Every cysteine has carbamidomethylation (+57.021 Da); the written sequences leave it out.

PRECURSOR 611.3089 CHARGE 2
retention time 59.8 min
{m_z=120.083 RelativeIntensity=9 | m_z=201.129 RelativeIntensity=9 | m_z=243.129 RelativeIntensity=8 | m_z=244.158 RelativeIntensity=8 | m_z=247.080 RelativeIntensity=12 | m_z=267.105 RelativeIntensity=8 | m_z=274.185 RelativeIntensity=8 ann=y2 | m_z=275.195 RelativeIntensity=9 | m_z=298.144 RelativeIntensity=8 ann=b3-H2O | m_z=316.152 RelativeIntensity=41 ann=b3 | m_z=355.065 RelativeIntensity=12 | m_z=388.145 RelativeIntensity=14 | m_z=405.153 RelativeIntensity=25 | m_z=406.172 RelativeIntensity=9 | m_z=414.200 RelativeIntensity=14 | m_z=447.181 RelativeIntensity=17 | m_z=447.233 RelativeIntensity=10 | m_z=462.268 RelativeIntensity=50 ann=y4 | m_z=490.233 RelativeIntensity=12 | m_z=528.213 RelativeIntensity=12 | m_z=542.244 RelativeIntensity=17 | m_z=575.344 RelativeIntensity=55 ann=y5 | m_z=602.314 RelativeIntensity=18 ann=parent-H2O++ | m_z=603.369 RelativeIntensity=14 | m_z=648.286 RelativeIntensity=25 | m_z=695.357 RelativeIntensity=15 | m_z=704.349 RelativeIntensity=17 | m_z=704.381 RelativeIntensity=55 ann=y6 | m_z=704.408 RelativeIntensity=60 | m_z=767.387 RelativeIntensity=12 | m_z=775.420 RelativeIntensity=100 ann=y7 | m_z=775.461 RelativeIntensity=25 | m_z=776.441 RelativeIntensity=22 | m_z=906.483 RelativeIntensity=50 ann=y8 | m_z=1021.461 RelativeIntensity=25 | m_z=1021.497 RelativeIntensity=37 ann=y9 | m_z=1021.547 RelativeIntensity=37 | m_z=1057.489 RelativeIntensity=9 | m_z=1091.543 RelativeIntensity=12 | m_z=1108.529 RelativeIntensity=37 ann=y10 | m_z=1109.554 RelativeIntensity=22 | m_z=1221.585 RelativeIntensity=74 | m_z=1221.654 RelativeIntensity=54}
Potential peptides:
1. ISDMAEISTVR | 99%
Modified residues: none
Elemental formula: C50H88N14O19S
Bond coverage: 8 of 10
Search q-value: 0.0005
Observed mass: 1220.603 Da

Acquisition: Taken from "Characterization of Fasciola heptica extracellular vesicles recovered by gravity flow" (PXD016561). This one is from Fasciola hepatica. Extracellular vesicles from 5 h adult worm excretory-secretory culture, concentrated by gravity flow dialysis (1000 kDa) and 0.2 µm filtered; in-solution trypsin digestion, C18 stage tip, nanoLC-ESI-MS/MS on Orbitrap Fusion, Mascot/Scaffold search. The sample: material: extracellular vesicles from excretory-secretory products; time: adult stage, 5 h culture; extract: gravity flow dialysis isolation. Enzyme used for proteolysis: trypsin.